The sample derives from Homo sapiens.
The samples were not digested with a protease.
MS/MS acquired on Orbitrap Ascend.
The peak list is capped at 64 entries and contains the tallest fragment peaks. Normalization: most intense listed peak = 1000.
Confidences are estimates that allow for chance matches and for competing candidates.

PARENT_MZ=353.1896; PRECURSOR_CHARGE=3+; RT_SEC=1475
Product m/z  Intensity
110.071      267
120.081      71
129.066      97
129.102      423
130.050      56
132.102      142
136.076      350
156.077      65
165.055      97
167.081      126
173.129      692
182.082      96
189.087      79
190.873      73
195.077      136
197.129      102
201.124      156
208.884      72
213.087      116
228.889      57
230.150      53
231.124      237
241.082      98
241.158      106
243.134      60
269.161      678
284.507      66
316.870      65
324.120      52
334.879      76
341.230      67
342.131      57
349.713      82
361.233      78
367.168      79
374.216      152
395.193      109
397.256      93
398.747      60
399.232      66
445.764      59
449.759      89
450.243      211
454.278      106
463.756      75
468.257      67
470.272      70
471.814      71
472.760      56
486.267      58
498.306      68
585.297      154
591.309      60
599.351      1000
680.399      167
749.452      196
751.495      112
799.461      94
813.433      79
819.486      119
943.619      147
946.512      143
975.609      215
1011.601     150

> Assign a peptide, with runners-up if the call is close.
- EETVTTKHI (99%)

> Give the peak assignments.
599.351 y5, 269.161 y2, 110.071 imm. H, 132.102 y1, 241.082 b2-H2O, 799.461 y7, 397.256 y3, 349.713 y6++, 498.306 y4, 468.257 internal TTKH, 342.131 b3-H2O